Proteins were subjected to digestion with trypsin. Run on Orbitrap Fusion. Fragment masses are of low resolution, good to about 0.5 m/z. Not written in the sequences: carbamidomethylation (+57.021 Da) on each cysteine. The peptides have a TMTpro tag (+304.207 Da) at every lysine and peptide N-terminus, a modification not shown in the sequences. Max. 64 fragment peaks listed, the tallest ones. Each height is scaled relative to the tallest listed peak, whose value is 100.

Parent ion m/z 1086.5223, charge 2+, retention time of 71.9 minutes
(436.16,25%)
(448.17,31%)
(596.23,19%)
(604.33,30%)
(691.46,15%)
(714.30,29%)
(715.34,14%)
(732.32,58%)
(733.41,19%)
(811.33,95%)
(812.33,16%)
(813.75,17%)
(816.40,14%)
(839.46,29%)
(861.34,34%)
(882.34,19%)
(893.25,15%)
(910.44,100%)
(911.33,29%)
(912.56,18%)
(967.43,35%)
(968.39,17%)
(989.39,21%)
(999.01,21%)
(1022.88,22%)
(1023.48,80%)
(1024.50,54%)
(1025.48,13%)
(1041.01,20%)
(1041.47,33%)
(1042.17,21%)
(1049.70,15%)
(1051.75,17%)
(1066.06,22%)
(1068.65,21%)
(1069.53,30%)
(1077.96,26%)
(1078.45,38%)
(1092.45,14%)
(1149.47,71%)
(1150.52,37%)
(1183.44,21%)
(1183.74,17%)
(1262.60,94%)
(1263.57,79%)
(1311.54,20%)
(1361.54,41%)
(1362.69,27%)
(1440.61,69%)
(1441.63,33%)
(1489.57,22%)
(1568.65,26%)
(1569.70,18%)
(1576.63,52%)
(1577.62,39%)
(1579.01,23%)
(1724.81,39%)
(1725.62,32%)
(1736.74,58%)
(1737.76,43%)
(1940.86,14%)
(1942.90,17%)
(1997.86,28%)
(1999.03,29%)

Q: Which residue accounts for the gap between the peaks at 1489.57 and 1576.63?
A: The residue matching the gap of 87.06 is serine (S), residue mass 87.03.

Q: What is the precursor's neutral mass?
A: Evaluating 2 × (m/z − 1.00728) gives 2171.030 Da.

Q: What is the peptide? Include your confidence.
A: MCSQVLCQEQGVCIR (confidence 99%)

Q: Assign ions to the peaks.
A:
b_5	910.44
b_4	811.33
y_10	1262.60
b_6	1023.48
y_10 isotope	1263.57
y_9	1149.47
b_9	1440.61
y_6	732.32
y_14	1736.74
b_6 isotope	1024.50
y_13	1576.63
y_14 isotope	1737.76
y_11	1361.54
y_13 isotope	1577.62
b_12	1724.81
parent-NH3^2+	1078.45
y_9 isotope	1150.52
y_7	861.34
b_9 isotope	1441.63
b_12 isotope	1725.62
y_3	448.17
y_5	604.33
b_14 isotope	1999.03
y_6-H2O	714.30
b_5 isotope	911.33
b_14	1997.86
y_11 isotope	1362.69
b_10	1568.65
b_1	436.16
y_12	1489.57
b_7	1183.44
y_8	989.39
b_8	1311.54
a_5	882.34
y_6 isotope	733.41
b_2	596.23
b_10 isotope	1569.70
b_4 isotope	812.33
b_5-NH3	893.25